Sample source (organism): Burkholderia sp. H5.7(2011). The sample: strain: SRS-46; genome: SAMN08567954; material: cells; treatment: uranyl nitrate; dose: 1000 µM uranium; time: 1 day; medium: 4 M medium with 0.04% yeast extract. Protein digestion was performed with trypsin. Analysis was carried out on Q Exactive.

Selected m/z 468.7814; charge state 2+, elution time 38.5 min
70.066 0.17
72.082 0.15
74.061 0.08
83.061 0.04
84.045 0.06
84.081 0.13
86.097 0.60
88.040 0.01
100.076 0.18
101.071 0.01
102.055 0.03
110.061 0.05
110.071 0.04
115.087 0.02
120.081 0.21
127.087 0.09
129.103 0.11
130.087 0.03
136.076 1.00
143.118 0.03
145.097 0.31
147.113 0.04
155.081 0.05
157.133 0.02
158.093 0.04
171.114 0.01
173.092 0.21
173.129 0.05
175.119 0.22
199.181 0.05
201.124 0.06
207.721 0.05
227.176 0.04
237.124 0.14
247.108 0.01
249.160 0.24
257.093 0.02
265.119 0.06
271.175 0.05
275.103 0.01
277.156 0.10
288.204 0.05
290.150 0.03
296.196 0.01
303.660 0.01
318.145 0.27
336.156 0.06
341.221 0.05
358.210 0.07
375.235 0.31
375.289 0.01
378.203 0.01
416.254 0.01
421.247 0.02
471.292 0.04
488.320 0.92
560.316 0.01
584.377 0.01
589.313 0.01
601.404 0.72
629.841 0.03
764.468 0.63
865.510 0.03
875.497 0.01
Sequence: ATYLLSLR (confidence 99%)
Calculated mass: 935.5440 Da | Explained intensity: 79% | Backbone bonds with an ion: 7 of 7 | Protein match: Co-chaperone protein HscB homolog (hscB, A0ABD4EBF7) | Position in protein: 73-80 | Neutral mass: 935.548 Da
Marked peaks: {"immonium T": 74.061, "immonium L/I": 86.097, "immonium Y": 136.076, "a2": 145.097, "b2-H2O": 155.081, "y1-NH3": 158.093, "b2": 173.092, "internal-LS-CO": 173.129, "y1": 175.119, "internal-LL-CO": 199.181, "internal-LS": 201.124, "internal-LL": 227.176, "internal-TY-CO": 237.124, "internal-TY-H2O": 247.108, "internal-YL-CO": 249.160, "internal-TY": 265.119, "y2-NH3": 271.175, "internal-YL": 277.156, "y2": 288.204, "b3-H2O": 318.145, "b3": 336.156, "y3-NH3": 358.210, "y3": 375.235, "internal-TYL": 378.203, "y4-NH3": 471.292, "y4": 488.320, "y5-NH3": 584.377, "y5": 601.404, "y6": 764.468, "y7": 865.510}